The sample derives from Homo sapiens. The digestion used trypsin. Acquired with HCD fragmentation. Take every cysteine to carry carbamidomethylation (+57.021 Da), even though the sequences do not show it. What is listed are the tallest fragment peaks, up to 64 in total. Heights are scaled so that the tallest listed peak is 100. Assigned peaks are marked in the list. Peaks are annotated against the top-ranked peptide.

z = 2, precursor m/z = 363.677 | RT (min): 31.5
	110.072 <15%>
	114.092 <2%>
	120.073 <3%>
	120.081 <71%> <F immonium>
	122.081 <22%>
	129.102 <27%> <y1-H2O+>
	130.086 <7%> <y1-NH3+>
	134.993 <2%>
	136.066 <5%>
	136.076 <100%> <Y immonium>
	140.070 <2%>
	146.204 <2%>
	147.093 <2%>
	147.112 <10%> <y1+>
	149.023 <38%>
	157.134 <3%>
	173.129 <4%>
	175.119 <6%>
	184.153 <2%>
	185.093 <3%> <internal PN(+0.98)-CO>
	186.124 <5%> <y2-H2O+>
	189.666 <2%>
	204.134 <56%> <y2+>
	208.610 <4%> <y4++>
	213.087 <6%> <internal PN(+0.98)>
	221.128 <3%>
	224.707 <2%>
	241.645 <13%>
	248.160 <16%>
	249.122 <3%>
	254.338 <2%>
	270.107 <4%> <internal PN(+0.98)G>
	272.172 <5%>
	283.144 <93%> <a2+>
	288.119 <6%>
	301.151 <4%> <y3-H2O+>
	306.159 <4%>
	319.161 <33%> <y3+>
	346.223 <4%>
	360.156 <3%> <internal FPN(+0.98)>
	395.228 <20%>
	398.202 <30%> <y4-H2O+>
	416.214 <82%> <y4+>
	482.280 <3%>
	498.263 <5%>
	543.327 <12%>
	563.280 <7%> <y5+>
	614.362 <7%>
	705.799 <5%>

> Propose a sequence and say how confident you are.
YFPN(+0.98)GK [99%]

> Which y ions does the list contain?
y1, y2, y3, y4 and y5.

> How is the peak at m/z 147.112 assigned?
m/z 147.112 corresponds to y1+, i.e. the last residue (K), charge 1+.

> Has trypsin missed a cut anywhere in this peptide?
No.

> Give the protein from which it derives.
Mitochondrial inner membrane m-AAA protease component AFG3L2 (AFG3L2, Q9Y4W6), residues 76 to 81.